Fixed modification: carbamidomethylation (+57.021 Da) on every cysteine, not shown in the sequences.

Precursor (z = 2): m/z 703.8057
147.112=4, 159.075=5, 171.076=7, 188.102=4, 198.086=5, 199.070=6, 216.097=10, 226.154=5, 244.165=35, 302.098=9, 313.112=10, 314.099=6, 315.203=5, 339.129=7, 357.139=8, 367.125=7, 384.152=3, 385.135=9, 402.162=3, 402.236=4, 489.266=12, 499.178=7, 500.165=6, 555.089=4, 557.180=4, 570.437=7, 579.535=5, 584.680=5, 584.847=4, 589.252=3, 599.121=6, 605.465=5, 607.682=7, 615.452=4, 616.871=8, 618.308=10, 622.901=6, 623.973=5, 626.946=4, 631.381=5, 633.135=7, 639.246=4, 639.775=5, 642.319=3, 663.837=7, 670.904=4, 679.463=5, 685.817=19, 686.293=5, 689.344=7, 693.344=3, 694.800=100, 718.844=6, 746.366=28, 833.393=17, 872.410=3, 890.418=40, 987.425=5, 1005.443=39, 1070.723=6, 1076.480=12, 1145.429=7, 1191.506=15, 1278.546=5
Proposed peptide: QSN[+0.9840]ADGSGAESSAPK
Chance of being right: 99%
Competing matches: none in contention
PTMs: deamidation on N3 | Share of listed intensity explained: 71% | Taxon: Pisum sativum | Order not shown by the fragments: none
Annotation:
  694.800 precursor-H2O++
  890.418 y10
  1005.443 y11
  244.165 y2
  746.366 y8
  833.393 y9
  1191.506 y13
  1076.480 y12
  489.266 y5
  216.097 b2
  618.308 y6
  313.112 b3-H2O
  302.098 internal N[+0.9840]AD
  385.135 b4-NH3
  689.344 y7
  499.178 b5-H2O
  1145.429 b13-H2O
  500.165 b5-NH3
  199.070 b2-NH3
  314.099 b3-NH3
  1278.546 y14
  198.086 b2-H2O
  226.154 y2-H2O
  159.075 internal SA
  987.425 y11-H2O
  639.775 y14++
  315.203 y3
  557.180 b6-NH3
  402.236 y4
  147.112 y1
  188.102 a2
  384.152 b4-H2O
  872.410 y10-H2O
  402.162 b4

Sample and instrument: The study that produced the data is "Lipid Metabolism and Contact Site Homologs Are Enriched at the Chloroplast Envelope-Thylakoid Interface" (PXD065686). Sample species: Lathyrus oleraceus. Conditions of this sample: material: chloroplast membrane fraction; extract: sucrose gradient membrane fraction, in-gel tryptic digest. The peptides come from proteins digested with trypsin. What were the spectra measured on? Orbitrap Eclipse.